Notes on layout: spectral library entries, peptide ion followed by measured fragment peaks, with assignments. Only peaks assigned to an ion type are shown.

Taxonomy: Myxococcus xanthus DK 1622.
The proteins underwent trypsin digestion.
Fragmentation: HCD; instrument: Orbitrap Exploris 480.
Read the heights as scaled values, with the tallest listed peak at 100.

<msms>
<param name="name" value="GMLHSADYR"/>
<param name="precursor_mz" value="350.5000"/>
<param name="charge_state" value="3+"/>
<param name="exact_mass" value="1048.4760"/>
<moz>251.151 321.156 338.182 365.667 374.673 411.160 422.209 431.215 453.208 496.739 506.239 524.247 593.269 611.278 748.337</moz>
<intensity>83 10 100 17 41 12 17 24 11 5 5 18 3 69 7</intensity>
<ion>"int(LH)" "y2-NH3" "y2" "y6-H2O²⁺" "y6²⁺" "int(HSAD)" "y7-H2O²⁺" "y7²⁺" "y3" "y8²⁺" "y4-H2O" "y4" "y5-H2O" "y5" "y6"</ion>
</msms>
Confidence in the match: 99%

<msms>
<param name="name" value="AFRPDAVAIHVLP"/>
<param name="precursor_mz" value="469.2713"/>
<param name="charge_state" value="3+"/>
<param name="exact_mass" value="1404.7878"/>
<moz>322.188 329.671 350.218 375.216 414.725 421.256 539.794 587.292 589.327 649.406 658.330 757.404 828.437 913.530 941.520</moz>
<intensity>26 5 18 7 6 41 100 42 26 6 84 17 25 8 69</intensity>
<ion>"int(AIH)" "b6²⁺" "int(IHV)" "b3" "b8²⁺" "int(VAIH)" "b10²⁺" "b5" "b11²⁺" "y6" "b6" "b7" "b8" "a9" "b9"</ion>
</msms>
Confidence in the match: 99%